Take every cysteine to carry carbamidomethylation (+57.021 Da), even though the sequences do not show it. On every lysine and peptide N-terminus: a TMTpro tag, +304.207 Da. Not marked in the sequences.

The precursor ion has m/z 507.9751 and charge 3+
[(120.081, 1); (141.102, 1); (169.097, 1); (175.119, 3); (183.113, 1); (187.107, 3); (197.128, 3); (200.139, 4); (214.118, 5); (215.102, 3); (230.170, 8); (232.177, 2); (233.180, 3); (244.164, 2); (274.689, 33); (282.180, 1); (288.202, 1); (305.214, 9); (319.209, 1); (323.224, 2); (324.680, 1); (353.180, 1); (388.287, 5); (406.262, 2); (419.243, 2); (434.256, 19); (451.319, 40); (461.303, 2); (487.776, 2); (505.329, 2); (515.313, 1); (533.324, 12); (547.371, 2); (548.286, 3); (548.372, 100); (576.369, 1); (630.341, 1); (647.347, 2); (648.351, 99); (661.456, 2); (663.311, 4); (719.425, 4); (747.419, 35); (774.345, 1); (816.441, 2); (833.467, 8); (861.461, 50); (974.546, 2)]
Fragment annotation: {"451.319": "y1 +K", "548.372": "y2 +P", "274.689": "y2++", "661.456": "y3 +L", "434.256": "b1 +E", "533.324": "b2 +V", "648.351": "b3 +D", "747.419": "b4 +V", "861.461": "b5 +N", "974.546": "b6 +L", "515.313": "b2-H2O", "630.341": "b3-H2O", "406.262": "a1", "505.329": "a2", "719.425": "a4", "833.467": "a5", "187.107": "VD-CO internal", "214.118": "VN internal", "215.102": "VD internal", "305.214": "cleaved tag"}
Best candidate: EVDVNLPK (confident, 99%)
Mass error: -1.6 ppm | Intensity explained: 87% | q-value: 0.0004 | Source protein: Neuroblast differentiation-associated protein AHNAK (AHNAK, Q09666) | Precursor neutral mass: 1520.903 Da | Order not fixed by the main ion series: none

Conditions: Organism of origin: Homo sapiens. The proteins had been digested by trypsin. MS/MS on Orbitrap Exploris 480, fragmentation by HCD.